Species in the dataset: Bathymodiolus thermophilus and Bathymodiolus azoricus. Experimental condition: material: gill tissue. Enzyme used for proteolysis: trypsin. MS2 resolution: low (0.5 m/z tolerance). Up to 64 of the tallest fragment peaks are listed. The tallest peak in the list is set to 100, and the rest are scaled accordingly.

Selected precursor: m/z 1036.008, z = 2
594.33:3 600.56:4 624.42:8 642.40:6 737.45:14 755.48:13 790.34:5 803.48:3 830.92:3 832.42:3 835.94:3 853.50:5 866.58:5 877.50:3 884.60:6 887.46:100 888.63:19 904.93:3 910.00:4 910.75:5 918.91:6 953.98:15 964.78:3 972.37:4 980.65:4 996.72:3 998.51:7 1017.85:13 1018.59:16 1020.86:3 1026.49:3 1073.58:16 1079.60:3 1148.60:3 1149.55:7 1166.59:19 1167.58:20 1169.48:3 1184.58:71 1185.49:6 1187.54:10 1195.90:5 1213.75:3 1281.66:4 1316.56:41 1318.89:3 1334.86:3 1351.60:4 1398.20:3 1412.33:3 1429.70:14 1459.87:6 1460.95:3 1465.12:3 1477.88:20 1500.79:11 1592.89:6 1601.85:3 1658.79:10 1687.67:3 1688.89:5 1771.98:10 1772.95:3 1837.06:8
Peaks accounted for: 594.33 (y5) | 790.34 (y7) | 887.46 (y8) | 1073.58 (y9) | 1187.54 (y10) | 1316.56 (y11) | 1429.70 (y12) | 1500.79 (y13) | 1601.85 (y14) | 1658.79 (y15) | 1771.98 (y16) | 642.40 (b7) | 755.48 (b8) | 884.60 (b9) | 998.51 (b10) | 1184.58 (b11) | 1281.66 (b12) | 1477.88 (b14) | 1592.89 (b15) | 1837.06 (b17) | 1169.48 (y10-H2O) | 624.42 (b7-H2O) | 737.45 (b8-H2O) | 866.58 (b9-H2O) | 980.65 (b10-H2O) | 1166.59 (b11-H2O) | 1167.58 (b11-NH3) | 1459.87 (b14-H2O) | 1688.89 (b16-NH3) | 888.63 (y8 isotope) | 1185.49 (b11 isotope) | 1460.95 (b14-H2O isotope) | 1772.95 (y16 isotope)
Peptide call: GLELGTAIENWPPVDLMSE
Certainty: secure
Modified residues: none; Backbone bonds with an ion: 13 of 18; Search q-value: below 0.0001; Neutral mass: 2070.001 Da; Residues the ladder does not order: G1-E3, P13-V14, L16-M17, S18-E19